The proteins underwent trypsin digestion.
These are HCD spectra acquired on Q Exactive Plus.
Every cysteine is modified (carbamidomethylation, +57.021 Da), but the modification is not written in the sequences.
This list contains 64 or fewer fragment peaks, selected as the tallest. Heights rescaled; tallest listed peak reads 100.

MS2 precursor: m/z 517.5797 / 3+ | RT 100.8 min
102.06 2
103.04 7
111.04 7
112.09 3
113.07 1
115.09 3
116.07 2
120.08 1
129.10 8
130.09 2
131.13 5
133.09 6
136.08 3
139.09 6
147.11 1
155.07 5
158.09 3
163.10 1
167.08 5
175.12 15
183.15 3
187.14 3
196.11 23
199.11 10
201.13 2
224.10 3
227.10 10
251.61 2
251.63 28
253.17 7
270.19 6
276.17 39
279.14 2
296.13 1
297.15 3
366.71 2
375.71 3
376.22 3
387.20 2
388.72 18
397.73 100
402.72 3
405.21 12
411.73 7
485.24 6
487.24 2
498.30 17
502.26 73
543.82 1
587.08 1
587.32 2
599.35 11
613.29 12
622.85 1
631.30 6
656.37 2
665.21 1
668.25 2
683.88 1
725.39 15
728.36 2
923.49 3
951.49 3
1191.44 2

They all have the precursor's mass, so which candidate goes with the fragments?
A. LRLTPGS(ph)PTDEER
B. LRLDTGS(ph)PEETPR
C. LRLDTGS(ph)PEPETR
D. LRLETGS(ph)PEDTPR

Chosen: C (LRLDTGS(ph)PEPETR).

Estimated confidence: 0.99
Fragment matches:
m/z 102.06: immonium E
m/z 112.09: immonium R-NH3
m/z 158.09: y1-NH3+
m/z 175.12: y1+
m/z 199.11: int(PE-CO)
m/z 227.10: int(PE)
m/z 251.63: y4++
m/z 253.17: b2-NH3+
m/z 270.19: b2+
m/z 276.17: y2+
m/z 387.20: y3-H2O+
m/z 405.21: y3+
m/z 411.73: b8-H3PO4++
m/z 485.24: y4-NH3+
m/z 498.30: b4+
m/z 502.26: y4+
m/z 599.35: b5+
m/z 613.29: y5-H2O+
m/z 631.30: y5+
m/z 656.37: b6+
m/z 725.39: b7-H3PO4+
m/z 728.36: y6+
m/z 951.49: b9-H3PO4+